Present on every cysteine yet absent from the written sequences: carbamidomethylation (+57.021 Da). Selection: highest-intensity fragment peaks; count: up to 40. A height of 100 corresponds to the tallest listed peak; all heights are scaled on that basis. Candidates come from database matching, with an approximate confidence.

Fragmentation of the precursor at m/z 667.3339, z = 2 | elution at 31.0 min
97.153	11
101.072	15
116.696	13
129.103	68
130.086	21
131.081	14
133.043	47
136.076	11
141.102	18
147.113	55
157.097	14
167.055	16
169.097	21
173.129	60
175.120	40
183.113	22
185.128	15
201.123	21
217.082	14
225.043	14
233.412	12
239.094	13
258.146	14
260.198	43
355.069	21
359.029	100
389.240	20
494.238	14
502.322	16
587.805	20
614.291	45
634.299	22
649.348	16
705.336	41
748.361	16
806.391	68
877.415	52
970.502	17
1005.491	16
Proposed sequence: LSAGQATAAGEAMR
Estimated confidence: probable, 90%
Mass error: +5.7 ppm; Intensity explained: 35%; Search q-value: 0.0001; Source protein: Amino acid ABC transporter membrane protein 1, PAAT family (Pden_3704, A1B8C7); Position in protein: 276-289; Taxon: Paracoccus denitrificans; Neutral mass: 1332.653 Da; Order taken from the database: L1-S2, A3-G4, A9-M13
Peak labels: 101.072 Q immonium, 173.129 a2, 175.120 y1, 183.113 b2-H2O, 201.123 b2, 494.238 y10-H2O^2, 634.299 y6, 705.336 y7, 806.391 y8, 877.415 y9, 1005.491 y10

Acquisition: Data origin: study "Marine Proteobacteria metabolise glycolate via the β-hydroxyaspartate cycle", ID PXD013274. Biological source: Paracoccus denitrificans PD1222. Sample conditions: strain: PD1222; material: cells; time: mid-exponential phase; extract: SDS lysate, tryptic peptides (SP3). Protease for the digest: trypsin. Spectra were acquired on Q Exactive.